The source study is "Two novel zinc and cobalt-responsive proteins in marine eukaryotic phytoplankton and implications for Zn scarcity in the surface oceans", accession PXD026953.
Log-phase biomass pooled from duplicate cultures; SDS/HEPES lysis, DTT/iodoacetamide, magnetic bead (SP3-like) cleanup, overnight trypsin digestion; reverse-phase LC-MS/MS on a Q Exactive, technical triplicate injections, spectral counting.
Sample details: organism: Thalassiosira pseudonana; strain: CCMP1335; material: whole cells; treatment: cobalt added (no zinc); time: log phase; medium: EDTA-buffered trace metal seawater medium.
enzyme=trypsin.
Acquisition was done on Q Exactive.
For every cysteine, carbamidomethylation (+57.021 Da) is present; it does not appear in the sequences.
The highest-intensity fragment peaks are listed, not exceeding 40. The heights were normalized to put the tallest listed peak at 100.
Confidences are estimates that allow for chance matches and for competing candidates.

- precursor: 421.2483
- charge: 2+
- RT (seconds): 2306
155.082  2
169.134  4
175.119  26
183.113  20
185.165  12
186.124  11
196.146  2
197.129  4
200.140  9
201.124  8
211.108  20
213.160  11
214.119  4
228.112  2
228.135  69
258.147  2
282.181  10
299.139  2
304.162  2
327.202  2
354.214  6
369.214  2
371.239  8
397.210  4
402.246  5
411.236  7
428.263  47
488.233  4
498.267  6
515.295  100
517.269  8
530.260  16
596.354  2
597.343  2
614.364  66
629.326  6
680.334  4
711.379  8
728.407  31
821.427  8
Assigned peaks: {"y1": 175.119, "y3": 371.239, "y4": 428.263, "y5": 515.295, "y6": 614.364, "y7": 728.407, "b2": 228.135, "b3": 327.202, "y3-NH3": 354.214, "y4-NH3": 411.236, "y5-NH3": 498.267, "y6-H2O": 596.354, "y6-NH3": 597.343, "y7-NH3": 711.379, "b2-NH3": 211.108, "b4-NH3": 397.210, "a2": 200.140, "internal GP": 155.082, "internal PV-CO": 169.134, "internal NV-CO": 186.124, "internal PV": 197.129, "internal NV": 214.119}
Proposed peptide: LNVSGPVR - 99%
PTMs: none
Theoretical neutral mass: 840.4818 Da
Neutral mass: 840.482 Da
Order taken from the database: P6-V7